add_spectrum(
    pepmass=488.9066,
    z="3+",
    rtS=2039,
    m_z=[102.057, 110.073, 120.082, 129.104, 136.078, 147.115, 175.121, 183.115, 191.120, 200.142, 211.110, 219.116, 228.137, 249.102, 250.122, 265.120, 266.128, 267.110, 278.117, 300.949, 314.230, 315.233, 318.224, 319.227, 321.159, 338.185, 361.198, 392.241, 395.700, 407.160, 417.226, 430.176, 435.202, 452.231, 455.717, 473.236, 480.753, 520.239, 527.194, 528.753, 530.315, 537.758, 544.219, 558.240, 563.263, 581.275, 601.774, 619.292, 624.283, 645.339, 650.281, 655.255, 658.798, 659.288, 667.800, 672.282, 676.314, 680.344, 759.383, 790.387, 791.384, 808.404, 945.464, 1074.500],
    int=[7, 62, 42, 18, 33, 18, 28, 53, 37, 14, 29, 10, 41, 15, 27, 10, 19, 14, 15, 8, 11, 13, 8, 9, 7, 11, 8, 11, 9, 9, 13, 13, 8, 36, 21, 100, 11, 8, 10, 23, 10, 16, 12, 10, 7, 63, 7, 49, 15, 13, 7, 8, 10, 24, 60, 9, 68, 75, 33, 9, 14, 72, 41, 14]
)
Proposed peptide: LNYEHQVENYR
Confidence: very strong
Chemical formula: C64H93N19O21
Theoretical neutral mass: 1463.6793 Da
Share of listed intensity explained: 69%
Bonds covered: 10 of 10
Neutral mass: 1463.698 Da
Order not fixed by the main ion series: none
Identified fragments: y7^2 at 473.236; y5 at 680.344; y6 at 808.404; y10^2 at 676.314; y4 at 581.275; immonium H at 110.073; y10-NH3^2 at 667.800; y9^2 at 619.292; y7 at 945.464; b2 at 228.137; y3 at 452.231; immonium Y at 136.078; b2-NH3 at 211.110; y1 at 175.121; int NY-CO at 250.122; y8-H2O^2 at 528.753; int HQ at 266.128; y8^2 at 537.758; int NY at 278.117; int EH-H2O at 249.102; a2 at 200.142; y6-NH3 at 791.384; int EH at 267.110; y8 at 1074.500; int YEH at 430.176; int NYEH at 544.219; y2 at 338.185; int YEHQ at 558.240; int NYE at 407.160; y6-H2O at 790.387; y6-H2O^2 at 395.700; y3-NH3 at 435.202; immonium E at 102.057; y4-H2O at 563.263; y2-NH3 at 321.159

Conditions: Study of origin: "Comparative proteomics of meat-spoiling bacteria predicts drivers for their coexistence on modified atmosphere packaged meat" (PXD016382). Recorded for this sample: material: bacterial cells; medium: meat simulation medium; time: exponential growth phase. Proteins were digested with trypsin. Fragmentation was carried out by HCD, with Q Exactive HF-X as the instrument.